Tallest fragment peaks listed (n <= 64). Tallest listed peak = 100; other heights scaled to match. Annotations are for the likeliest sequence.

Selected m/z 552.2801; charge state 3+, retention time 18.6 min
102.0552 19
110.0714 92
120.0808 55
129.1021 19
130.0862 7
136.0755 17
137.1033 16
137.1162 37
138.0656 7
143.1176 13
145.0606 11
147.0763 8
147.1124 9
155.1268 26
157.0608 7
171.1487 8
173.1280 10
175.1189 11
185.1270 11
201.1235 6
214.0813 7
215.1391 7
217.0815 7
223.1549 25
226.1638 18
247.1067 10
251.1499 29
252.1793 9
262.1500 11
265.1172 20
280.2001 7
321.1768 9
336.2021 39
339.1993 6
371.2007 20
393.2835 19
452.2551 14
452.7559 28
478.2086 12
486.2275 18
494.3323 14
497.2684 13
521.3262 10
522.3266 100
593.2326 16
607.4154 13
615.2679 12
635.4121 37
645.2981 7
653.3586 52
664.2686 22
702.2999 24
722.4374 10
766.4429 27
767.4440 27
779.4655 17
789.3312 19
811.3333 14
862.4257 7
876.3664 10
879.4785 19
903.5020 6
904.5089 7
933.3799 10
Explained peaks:
| m/z | ion |
|---|---|
| 522.3266 | b(4) |
| 137.1162 | y(1)-H2O |
| 635.4121 | b(5) |
| 155.1268 | y(1) |
| 702.2999 | y(6) |
| 371.2007 | y(3) |
| 393.2835 | b(3) |
| 102.0552 | E immonium |
| 789.3312 | y(7) |
| 486.2275 | y(4) |
| 779.4655 | b(7) |
| 494.3323 | a(4) |
| 607.4154 | a(5) |
| 615.2679 | y(5) |
| 722.4374 | b(6) |
| 876.3664 | y(8) |
| 933.3799 | y(9) |
| 280.2001 | b(2) |
Putative peptide: R[+10.0083]ILELSGSSSEDSEK[+8.0142]
P(correct): 0.99
Could also be: n/a
Modifications: a heavy SILAC label on R1 and a heavy SILAC label on K15; Formula: C54[13C]12H113N13[15N]6O29; Error: +0.5 ppm; Explained intensity: 34%; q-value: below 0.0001; Neutral mass: 1653.818 Da

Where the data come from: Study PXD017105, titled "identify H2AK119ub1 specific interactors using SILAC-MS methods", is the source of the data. This one is from Homo sapiens. Sample conditions: strain: HEK293T; material: nuclear extract pull-down; extract: mononucleosome pull-down, in-gel digest; bait: H2AK119ub1 mononucleosome and unmodified H2A mononucleosome mixed. For digestion, trypsin was used. Instrument and fragmentation method: Q Exactive, HCD.